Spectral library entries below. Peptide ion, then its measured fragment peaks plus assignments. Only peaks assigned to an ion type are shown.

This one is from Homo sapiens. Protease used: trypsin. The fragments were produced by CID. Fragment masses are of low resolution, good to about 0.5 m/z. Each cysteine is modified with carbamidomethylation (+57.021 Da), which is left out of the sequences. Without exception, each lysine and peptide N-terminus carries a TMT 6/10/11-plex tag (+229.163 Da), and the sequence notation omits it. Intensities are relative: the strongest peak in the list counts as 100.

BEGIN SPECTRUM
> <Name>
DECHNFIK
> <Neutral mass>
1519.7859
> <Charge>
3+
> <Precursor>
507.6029
(345.2, 7) "b1"
(376.2, 52) "y1"
(377.3, 14) "y1 13C"
(386.0, 9) "b4^2"
(443.7, 100) "b5^2"
(489.3, 44) "y2"
(517.1, 35) "b6^2"
(524.7, 9) "y6^2"
(573.7, 16) "b7^2"
(634.1, 7) "b3"
(636.3, 24) "y3"
(750.3, 10) "y4"
(771.2, 7) "b4"
END SPECTRUM
Conf.: secure, 99%

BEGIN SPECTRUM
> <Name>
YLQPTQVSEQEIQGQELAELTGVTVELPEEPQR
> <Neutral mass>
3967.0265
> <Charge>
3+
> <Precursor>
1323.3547
(400.2, 7) "y3"
(506.2, 6) "b2"
(529.2, 11) "y4"
(634.3, 15) "b3"
(635.2, 6) "b3 13C"
(755.3, 100) "y6"
(756.3, 28) "y6 13C"
(868.3, 36) "y7"
(869.4, 21) "y7 13C"
(960.4, 5) "b6"
(997.4, 48) "y8"
(998.4, 28) "y8 13C"
(1059.6, 22) "b7"
(1096.4, 12) "y9"
(1146.5, 5) "b8"
(1197.5, 46) "y10"
(1198.6, 36) "y10 13C"
(1258.0, 10) "b20^2"
(1258.6, 4) "b9-17"
(1275.7, 15) "b9"
(1296.8, 9) "y11"
(1353.7, 11) "y12"
(1354.6, 9) "y12 13C"
(1386.4, 24) "b23^2"
(1403.6, 5) "b10"
(1404.7, 5) "b10 13C"
(1437.2, 8) "b24^2"
(1454.8, 9) "y13"
(1532.8, 9) "b11"
(1533.9, 5) "b11 13C"
(1551.2, 17) "b26^2"
(1645.9, 17) "b12"
(1646.9, 14) "b12 13C"
(1773.8, 12) "b13"
(1774.9, 14) "b13 13C"
(1958.8, 5) "b15"
(1959.9, 6) "b15 13C"
END SPECTRUM
Conf.: secure, 99%

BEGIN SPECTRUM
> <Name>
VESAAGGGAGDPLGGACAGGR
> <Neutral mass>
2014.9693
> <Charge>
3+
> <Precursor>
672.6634
(232.1, 6) "y2"
(289.1, 11) "y3"
(360.1, 15) "y4"
(429.8, 33) "b8^2"
(458.3, 100) "y10^2 or b2"
(465.2, 37) "b9^2"
(493.6, 15) "b10^2"
(515.7, 7) "y11^2"
(520.1, 29) "y5"
(542.3, 17) "b11-18^2"
(544.2, 15) "y12^2"
(551.2, 19) "b11^2"
(591.1, 11) "y6"
(598.2, 9) "b4-18"
(599.9, 39) "b12^2"
(608.3, 7) "y14^2"
(616.2, 12) "b4"
(636.6, 6) "y15^2"
(647.2, 6) "b13-18^2"
(648.2, 35) "y7"
(656.5, 33) "b13^2"
(684.8, 10) "b14^2"
(687.2, 29) "b5 or y8-18"
(705.2, 65) "y8"
(706.2, 16) "y8 13C"
(713.4, 14) "b15^2"
(744.3, 12) "b6"
(749.0, 15) "b16^2"
(818.3, 12) "y9"
(828.8, 9) "b17^2"
(858.2, 12) "b8"
(892.9, 9) "b19^2"
(915.3, 84) "y10"
(916.4, 28) "y10 13C"
(929.4, 20) "b9"
(930.4, 8) "b9 13C"
(1030.3, 9) "y11"
(1083.4, 6) "b11-18"
(1087.3, 15) "y12"
END SPECTRUM
Conf.: secure, 99%

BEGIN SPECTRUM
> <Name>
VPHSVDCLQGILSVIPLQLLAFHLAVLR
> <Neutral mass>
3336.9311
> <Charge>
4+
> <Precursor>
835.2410
(375.3, 14) "b5^2"
(512.8, 40) "b7^2"
(633.4, 39) "b9^2"
(662.2, 87) "b10^2"
(718.5, 100) "b11^2"
(802.6, 26) "y14^2"
(852.5, 22) "y15^2"
(864.6, 16) "b6"
(895.5, 39) "y16^2"
(924.9, 15) "b15^2"
(926.5, 14) "y8"
(952.3, 64) "y17^2"
(1029.7, 23) "b17^2"
(1037.5, 41) "y19^2"
END SPECTRUM
Conf.: secure, 99%